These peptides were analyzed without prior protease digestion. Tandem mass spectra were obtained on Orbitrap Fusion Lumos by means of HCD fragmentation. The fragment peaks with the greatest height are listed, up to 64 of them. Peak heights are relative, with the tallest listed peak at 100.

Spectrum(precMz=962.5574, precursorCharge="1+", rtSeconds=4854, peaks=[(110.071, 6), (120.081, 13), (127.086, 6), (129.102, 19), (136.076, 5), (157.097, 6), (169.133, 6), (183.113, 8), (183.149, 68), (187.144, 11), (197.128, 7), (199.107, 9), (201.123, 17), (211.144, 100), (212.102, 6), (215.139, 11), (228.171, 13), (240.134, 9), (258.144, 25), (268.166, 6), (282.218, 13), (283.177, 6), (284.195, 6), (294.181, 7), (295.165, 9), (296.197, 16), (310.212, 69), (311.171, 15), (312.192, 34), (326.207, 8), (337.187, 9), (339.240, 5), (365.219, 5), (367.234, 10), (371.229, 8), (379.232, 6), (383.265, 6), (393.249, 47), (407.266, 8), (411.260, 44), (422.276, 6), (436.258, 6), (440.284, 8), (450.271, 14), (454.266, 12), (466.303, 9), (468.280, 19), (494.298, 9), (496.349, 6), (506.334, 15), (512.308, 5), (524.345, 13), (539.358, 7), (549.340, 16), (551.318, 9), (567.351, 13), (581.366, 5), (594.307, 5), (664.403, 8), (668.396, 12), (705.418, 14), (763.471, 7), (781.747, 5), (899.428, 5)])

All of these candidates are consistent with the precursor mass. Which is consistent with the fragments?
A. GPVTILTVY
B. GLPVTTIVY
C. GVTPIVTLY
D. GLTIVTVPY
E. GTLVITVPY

Option: C; peptide: GVTPIVTLY.

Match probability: 98%
Fragment matches:
295.165 → y2
705.418 → y6
157.097 → b2
258.144 → b3
468.280 → b5
567.351 → b6
668.396 → b7
337.187 → b4-H2O
450.271 → b5-H2O
549.340 → b6-H2O
763.471 → b8-H2O
129.102 → a2
440.284 → a5
539.358 → a6
136.076 → Imm-Y